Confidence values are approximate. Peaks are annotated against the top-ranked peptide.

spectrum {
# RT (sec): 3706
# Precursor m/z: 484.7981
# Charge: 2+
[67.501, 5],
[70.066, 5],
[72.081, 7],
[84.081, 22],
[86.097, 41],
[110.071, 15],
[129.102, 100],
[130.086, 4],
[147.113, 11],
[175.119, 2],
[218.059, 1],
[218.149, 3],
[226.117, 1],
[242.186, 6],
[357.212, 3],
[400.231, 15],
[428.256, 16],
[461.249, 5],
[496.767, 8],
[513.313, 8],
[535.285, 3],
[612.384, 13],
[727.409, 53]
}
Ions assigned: 70.066 [Imm-P], 72.081 [Imm-V], 84.081 [Imm-K-17], 86.097 [Imm-L/I], 175.119 [y1], 226.117 [internal PQ], 242.186 [b2], 357.212 [b3], 400.231 [y3], 428.256 [y7^2+], 513.313 [y4], 612.384 [y5], 727.409 [y6]
Matches: {"LKDVLPQR": "almost certain, 99%"}
Modifications: none; Calculated mass: 967.5815 Da; Precursor mass error: +0.2 ppm; Explained intensity: 55%; Neutral mass: 967.582 Da

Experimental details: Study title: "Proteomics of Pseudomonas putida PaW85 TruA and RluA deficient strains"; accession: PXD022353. The analysed material came from Pseudomonas putida KT2440. The sample: strain: PaW85 (KT2440 isogenic); material: whole cells; genotype: truA deletion; medium: M9 glucose + casamino acids; time: mid-log phase. The proteins underwent trypsin digestion. Instrument used: LTQ Orbitrap XL.